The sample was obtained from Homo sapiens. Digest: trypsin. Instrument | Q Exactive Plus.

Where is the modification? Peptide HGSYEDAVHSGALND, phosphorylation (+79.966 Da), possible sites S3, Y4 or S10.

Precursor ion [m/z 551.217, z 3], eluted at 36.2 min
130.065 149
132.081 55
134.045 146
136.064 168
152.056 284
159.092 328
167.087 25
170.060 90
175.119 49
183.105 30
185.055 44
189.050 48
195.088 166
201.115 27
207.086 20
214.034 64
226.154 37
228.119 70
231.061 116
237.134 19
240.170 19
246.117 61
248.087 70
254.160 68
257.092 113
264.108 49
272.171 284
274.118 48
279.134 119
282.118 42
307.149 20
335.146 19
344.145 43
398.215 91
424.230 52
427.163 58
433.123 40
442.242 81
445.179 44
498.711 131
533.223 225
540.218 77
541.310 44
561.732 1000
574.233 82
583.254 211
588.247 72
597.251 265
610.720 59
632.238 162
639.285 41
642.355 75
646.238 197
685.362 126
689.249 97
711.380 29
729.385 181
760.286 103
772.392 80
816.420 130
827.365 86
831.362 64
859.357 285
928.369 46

Placement on S10 fits b9++ at 498.711, b7 at 760.286 and b8 at 859.357; placement on Y4 does not. Looking at b9++ at 498.711, b7 at 760.286 and b8 at 859.357, the match is with S10, not with S3. It sits on S10: HGSYEDAVHS(ph)GALND.

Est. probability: 0.99
Fragment assignments: y1 at 134.045, y2 at 248.087, b2 at 195.088, b3 at 282.118, b4 at 445.179, b6 at 689.249, b7 at 760.286, b8 at 859.357, b9++ at 498.711, b11++ at 610.720, b12++ at 646.238, y2-NH3 at 231.061, y3-NH3 at 344.145, b3-H2O at 264.108, b10-H3PO4++ at 533.223, b11-H3PO4++ at 561.732, b12-H3PO4++ at 597.251, a8 at 831.362, internal VH at 237.134, internal HS(ph)GA at 433.123